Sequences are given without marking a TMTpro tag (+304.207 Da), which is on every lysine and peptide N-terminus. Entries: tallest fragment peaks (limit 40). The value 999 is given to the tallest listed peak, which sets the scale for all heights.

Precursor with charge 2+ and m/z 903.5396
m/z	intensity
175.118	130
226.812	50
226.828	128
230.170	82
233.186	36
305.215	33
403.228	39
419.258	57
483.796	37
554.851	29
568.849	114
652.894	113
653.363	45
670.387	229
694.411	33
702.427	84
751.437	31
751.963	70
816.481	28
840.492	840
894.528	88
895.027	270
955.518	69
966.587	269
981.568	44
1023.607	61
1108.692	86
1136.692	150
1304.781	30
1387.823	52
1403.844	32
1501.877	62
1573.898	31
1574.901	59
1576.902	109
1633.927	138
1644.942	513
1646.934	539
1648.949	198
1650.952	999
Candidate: NKDGIPAVVER - 99%
Modifications: only the fixed ones | Error: -0.5 ppm | Bonds covered: 9 of 10 | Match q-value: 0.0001 | Order not fixed by the main ion series: P6-A7
Matched peaks: {"175.118": "y1", "403.228": "y3", "670.387": "y6", "840.492": "y8", "955.518": "y9", "1387.823": "y10", "694.411": "y10(2+)", "419.258": "b1", "966.587": "b3", "1023.607": "b4", "1136.692": "b5", "568.849": "b5(2+)", "1304.781": "b7", "652.894": "b7(2+)", "1403.844": "b8", "702.427": "b8(2+)", "751.963": "b9(2+)", "816.481": "b10(2+)", "653.363": "y6-NH3", "1108.692": "a5", "894.528": "precursor-H2O(2+)", "895.027": "precursor-NH3(2+)", "305.215": "whole tag"}

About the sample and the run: The protein sample was treated with trypsin for digestion. Recorded on Orbitrap Fusion Lumos.